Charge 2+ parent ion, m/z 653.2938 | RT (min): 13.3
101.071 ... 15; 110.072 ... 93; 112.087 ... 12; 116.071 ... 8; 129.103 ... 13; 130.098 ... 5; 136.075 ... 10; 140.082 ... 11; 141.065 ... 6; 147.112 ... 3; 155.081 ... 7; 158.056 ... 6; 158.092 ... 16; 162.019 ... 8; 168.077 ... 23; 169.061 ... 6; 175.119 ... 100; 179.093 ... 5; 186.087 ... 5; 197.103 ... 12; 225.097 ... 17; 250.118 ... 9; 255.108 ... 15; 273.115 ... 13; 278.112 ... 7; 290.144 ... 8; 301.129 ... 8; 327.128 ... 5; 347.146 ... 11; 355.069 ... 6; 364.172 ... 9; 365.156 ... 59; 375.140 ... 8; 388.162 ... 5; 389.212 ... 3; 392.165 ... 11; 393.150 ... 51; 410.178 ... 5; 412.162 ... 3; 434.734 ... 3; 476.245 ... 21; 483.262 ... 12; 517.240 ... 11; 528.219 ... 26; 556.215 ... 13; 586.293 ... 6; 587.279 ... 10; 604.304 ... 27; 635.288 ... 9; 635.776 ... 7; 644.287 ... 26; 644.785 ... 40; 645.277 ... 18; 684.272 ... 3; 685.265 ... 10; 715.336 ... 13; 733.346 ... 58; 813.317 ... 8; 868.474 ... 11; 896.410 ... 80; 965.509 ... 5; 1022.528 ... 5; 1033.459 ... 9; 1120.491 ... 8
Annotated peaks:
175.119: y1
110.072: Imm-H
896.410: y7
733.346: y6
393.150: b4-NH3
644.785: parent-NH3^2+
604.304: y5
644.287: parent-H2O^2+
168.077: b2-H2O
476.245: y4
225.097: internal SH
158.092: a2
101.071: a1
255.108: b3-H2O
556.215: b5-NH3
273.115: b3
715.336: y6-H2O
112.087: Imm-R-NH3
197.103: internal SH-CO
517.240: y8^2+
392.165: b4-H2O
587.279: y5-NH3
136.075: Imm-Y
685.265: b6-NH3
1033.459: y8
301.129: internal HY
290.144: y2
1120.491: y9
813.317: b7-NH3
169.061: b2-NH3
586.293: y5-H2O
186.087: b2
410.178: b4
388.162: internal SHY
389.212: y3
684.272: b6-H2O
Peptide: QGSHYEQSVDR - 99%
Elemental formula: C53H80N18O21
Intensity explained: 73%
Cleavages seen: 9 of 10
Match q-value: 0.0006
From protein: Filaggrin (FLG, P20930)
Location: 3446-3456
Protein's organism: Homo sapiens
Stretches of unproven order: Q1-G2

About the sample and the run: Source organism: Homo sapiens. Experimental condition: material: skin, forearm (sun-exposed). The digest was prepared with trypsin. The spectra were recorded on LTQ Orbitrap Velos.